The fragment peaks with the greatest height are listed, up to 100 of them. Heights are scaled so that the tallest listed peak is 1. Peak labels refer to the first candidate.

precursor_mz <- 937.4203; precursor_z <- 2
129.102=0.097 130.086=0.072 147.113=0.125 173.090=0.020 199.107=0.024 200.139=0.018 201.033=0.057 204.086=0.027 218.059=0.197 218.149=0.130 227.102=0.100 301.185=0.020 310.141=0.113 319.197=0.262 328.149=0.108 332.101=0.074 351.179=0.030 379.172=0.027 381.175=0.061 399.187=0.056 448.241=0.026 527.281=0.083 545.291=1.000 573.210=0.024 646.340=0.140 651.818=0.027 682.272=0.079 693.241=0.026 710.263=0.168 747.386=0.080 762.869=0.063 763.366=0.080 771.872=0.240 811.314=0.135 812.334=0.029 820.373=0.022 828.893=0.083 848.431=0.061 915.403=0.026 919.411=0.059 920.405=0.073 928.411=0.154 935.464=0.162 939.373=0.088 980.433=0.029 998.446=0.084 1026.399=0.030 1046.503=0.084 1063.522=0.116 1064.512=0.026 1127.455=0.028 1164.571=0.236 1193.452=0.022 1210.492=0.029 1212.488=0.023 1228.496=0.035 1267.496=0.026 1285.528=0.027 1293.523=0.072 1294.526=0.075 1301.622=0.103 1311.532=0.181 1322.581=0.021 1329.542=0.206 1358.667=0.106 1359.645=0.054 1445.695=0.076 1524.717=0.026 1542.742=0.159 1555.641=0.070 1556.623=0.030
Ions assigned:
129.10 y1-H2O
130.09 y1-NH3
147.11 y1
173.09 TA internal
199.11 TP internal
200.14 y2-H2O
218.06 b2
218.15 y2
227.10 PE internal
301.19 y3-H2O
310.14 TPE-H2O internal
319.20 y3
328.15 TPE internal
332.10 b3
379.17 PSGH internal
399.19 PETA internal
448.24 y4
527.28 y5-H2O
545.29 y5
573.21 b6
646.34 y6
682.27 a7
693.24 b7-NH3
710.26 b7
747.39 y7
762.87 y15-H2O^2
763.37 y15-NH3^2
771.87 y15^2
811.31 b8
820.37 y16-NH3^2
828.89 y16^2
848.43 y8
928.41 precursor-H2O^2
935.46 y9
939.37 b9
1026.40 b10
1046.50 y10-NH3
1063.52 y10
1127.46 b11
1164.57 y11
1210.49 b12-H2O
1228.50 b12
1301.62 y12
1311.53 b13-H2O
1329.54 b13
1445.70 y14
1524.72 y15-H2O
1542.74 y15
1555.64 b15
Proposed peptides:
1. GC[+57.0215]NPSGHTQSTTTPETAK (0.99)
Modified residues: carbamidomethylation on C2 | Formula: C74H120N24O31S | Calculated mass: 1872.8272 Da | Error: -0.6 ppm | Share of listed intensity explained: 85% | Bond coverage: 15 of 17 | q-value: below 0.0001 | Precursor neutral mass: 1872.826 Da | Residues the ladder does not order: G1-C2, S5-G6

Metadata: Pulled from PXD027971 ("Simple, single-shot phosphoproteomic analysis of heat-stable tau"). Species listed for the study: Macaca mulatta and Rattus norvegicus. Cleavage enzyme: trypsin. Acquired on Q Exactive.